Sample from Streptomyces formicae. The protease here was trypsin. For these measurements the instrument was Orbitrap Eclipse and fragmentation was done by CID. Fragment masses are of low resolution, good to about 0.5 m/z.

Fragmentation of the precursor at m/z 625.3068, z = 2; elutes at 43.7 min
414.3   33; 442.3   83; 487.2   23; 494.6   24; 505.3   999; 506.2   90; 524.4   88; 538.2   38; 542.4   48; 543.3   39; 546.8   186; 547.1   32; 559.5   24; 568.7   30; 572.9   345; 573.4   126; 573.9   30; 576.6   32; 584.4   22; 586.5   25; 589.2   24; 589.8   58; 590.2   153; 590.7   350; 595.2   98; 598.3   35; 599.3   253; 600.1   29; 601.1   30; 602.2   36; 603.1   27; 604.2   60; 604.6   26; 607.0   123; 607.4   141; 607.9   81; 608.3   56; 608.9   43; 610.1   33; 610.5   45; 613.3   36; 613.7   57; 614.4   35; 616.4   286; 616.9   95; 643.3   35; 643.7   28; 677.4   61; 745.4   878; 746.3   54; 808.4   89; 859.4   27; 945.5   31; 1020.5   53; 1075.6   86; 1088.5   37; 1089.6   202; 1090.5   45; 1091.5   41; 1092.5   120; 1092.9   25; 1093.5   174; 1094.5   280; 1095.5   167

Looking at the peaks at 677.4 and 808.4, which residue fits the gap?
The interval measures 131.0 and matches methionine (M), residue mass 131.0.

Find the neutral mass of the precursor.
The value is 1248.599 Da, the product of (m/z − 1.00728) and 2.

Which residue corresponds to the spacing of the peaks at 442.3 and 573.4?
The residue mass of methionine (M) is 131.0, which matches the gap of 131.1.

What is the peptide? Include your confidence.
1. [TMTpro]-HMGDSGWR - good

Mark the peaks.
505.3,y4
745.4,b4
616.4,precursor-H2O^2
573.4,b2
506.2,y4 iso1
808.4,y7
1075.6,b7
442.3,b1
677.4,y6
746.3,b4 iso1
414.3,a1
487.2,y4-H2O